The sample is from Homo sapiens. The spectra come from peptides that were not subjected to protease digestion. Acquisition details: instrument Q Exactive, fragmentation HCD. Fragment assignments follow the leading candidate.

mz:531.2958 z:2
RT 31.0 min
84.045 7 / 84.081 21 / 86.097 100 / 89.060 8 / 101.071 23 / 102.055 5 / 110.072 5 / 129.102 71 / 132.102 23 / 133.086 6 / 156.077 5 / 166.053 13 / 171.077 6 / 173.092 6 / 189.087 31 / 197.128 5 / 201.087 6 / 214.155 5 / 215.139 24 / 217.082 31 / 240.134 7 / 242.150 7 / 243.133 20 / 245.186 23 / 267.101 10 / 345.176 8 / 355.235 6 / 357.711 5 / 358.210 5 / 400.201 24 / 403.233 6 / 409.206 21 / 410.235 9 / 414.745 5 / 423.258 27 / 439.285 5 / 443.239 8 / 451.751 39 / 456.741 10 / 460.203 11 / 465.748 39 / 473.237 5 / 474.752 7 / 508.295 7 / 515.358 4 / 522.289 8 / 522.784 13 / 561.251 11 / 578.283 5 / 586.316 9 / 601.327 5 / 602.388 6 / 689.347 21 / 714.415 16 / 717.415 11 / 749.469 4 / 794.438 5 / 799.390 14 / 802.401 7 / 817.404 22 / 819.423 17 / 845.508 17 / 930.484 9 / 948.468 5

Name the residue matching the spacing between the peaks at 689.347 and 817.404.
Observed 128.057, residue mass 128.059, matched to glutamine (Q).

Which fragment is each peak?
84.045 (imm(E-H2O)), 84.081 (imm(K-NH3)), 86.097 (imm(L/I)), 101.071 (imm(Q)), 102.055 (imm(E)), 132.102 (y1), 189.087 (a2), 214.155 (internal QI-CO), 217.082 (b2), 242.150 (internal QI), 245.186 (y2), 345.176 (b3), 355.235 (y3-H2O), 358.210 (internal TKQ), 400.201 (b7-H2O^2), 409.206 (b7^2), 414.745 (y7-NH3^2), 423.258 (y7^2), 456.741 (b8-H2O^2), 460.203 (b4), 465.748 (b8^2), 473.237 (internal DTKQ), 522.289 (p-H2O^2), 522.784 (p-NH3^2), 561.251 (b5), 602.388 (y5), 689.347 (b6), 717.415 (y6), 799.390 (b7-H2O), 817.404 (b7), 845.508 (y7), 930.484 (b8)

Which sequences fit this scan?
- SEKDTKQIL (99%)